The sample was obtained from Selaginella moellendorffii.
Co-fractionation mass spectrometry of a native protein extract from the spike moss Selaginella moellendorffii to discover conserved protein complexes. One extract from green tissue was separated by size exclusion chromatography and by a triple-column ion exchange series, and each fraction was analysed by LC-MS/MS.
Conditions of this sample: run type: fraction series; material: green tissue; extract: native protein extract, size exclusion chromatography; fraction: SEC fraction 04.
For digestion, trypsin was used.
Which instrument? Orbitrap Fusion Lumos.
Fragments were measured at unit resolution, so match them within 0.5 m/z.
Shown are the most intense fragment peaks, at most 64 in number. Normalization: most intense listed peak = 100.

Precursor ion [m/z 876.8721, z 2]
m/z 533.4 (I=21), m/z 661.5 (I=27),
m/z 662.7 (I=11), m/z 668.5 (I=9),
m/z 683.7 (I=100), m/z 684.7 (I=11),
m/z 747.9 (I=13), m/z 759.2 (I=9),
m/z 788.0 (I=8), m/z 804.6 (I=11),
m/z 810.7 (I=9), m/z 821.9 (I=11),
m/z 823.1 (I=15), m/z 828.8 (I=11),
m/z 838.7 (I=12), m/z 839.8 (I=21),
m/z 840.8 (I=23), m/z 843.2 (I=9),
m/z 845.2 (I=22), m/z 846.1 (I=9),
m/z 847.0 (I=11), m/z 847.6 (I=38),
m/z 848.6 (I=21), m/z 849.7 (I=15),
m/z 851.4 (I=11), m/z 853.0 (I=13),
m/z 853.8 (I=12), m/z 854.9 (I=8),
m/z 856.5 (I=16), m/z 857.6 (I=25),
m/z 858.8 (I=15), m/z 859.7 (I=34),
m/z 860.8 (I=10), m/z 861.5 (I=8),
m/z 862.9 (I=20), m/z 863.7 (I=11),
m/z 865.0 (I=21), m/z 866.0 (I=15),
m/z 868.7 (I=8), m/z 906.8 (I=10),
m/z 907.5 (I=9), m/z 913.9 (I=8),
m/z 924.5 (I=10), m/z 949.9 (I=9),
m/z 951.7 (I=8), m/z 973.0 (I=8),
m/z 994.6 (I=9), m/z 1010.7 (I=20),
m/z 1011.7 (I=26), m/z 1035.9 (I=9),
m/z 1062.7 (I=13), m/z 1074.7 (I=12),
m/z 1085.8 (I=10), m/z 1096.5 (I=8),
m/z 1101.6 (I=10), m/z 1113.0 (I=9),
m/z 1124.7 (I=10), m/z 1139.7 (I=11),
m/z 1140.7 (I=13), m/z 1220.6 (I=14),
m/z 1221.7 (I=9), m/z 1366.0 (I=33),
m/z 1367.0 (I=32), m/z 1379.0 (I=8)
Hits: {"EEEPEEYWQSAAER": "confident"}
Chemical formula: C75H105N19O30 | Bonds covered: 6 of 13 | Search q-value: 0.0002 | Protein's organism: Selaginella moellendorffii
Fragment ions: y5 = 533.4; y6 = 661.5; y11^2 = 683.7; y7 = 847.6; y7 iso1 = 848.6; y8 = 1010.7; y9 = 1139.7; b9 = 1220.6; b9 iso1 = 1221.7; y11 = 1366.0; y11 iso1 = 1367.0